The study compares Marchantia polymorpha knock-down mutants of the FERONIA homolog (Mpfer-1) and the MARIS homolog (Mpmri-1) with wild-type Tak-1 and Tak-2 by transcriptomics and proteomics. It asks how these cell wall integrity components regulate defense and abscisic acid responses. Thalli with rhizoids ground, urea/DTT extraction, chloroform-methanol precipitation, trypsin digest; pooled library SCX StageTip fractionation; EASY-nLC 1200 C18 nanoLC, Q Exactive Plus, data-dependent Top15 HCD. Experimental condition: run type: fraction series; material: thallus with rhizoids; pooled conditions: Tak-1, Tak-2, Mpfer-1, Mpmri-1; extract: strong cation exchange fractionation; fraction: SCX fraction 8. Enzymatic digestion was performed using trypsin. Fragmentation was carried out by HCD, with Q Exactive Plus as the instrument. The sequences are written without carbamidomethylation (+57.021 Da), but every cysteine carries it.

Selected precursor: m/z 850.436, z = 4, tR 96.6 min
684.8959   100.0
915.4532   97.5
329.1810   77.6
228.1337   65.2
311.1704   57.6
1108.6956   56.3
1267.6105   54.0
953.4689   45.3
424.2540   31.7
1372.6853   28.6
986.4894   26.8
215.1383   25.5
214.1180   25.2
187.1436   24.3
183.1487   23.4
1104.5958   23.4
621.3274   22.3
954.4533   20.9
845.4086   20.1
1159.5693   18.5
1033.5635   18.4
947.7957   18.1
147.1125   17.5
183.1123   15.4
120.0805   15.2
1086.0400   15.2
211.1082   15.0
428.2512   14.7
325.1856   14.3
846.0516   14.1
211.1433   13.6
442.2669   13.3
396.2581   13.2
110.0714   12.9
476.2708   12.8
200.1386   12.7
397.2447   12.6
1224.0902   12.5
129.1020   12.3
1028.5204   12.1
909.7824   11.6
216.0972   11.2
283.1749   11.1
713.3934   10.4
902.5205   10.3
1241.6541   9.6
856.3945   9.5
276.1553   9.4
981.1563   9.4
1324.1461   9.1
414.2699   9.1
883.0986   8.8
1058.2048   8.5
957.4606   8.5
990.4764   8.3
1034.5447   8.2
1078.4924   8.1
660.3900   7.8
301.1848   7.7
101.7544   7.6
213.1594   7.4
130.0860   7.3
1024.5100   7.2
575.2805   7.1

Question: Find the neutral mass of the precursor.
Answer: Taking the proton mass 1.00728 off the m/z and then multiplying by 4 gives 3397.715 Da.

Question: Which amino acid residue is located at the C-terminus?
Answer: Lysine, K.

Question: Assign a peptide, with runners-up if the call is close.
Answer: LNTIVNPISEFDNSEKGDALHAMELALSLEK
Chance of being right: 99%

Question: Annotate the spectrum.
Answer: imm H 110.07 | imm F 120.08 | y1-H2O 129.10 | y1-NH3 130.09 | y1 147.11 | int. PI-CO 183.15 | int. TI-CO 187.14 | a2 200.14 | b2-NH3 211.11 | int. PI 211.14 | int. IV 213.16 | int. VN 214.12 | int. TI 215.14 | int. NT 216.10 | b2 228.13 | y2 276.16 | a3 301.18 | b3-H2O 311.17 | int. NPI 325.19 | b3 329.18 | a4 414.27 | b4-H2O 424.25 | int. NTIV 428.25 | b4 442.27 | y4 476.27 | y11++ 621.33 | y6 660.39 | y13++ 713.39 | y23+++ 845.41 | y24+++ 883.10 | y8 902.52 | y25+++ 915.45 | y26+++ 953.47 | y27+++ 986.49 | y19++ 1028.52 | y9 1033.56 | y20++ 1086.04 | y10 1104.60 | y21++ 1159.57 | y22++ 1224.09 | y11 1241.65 | y23++ 1267.61 | y24++ 1324.15 | y25++ 1372.69

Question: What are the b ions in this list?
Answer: b2, b3 and b4.

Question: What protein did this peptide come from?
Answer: Ferritin (AXG93_4019s1050, A0A176WMX0), residues 162 to 192.

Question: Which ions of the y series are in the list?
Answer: y1, y2, y4, y6, y8, y9, y10, y11, y13, y19, y20, y21, y22, y23, y24, y25, y26 and y27.

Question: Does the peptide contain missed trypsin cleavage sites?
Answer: 1 missed, following K16.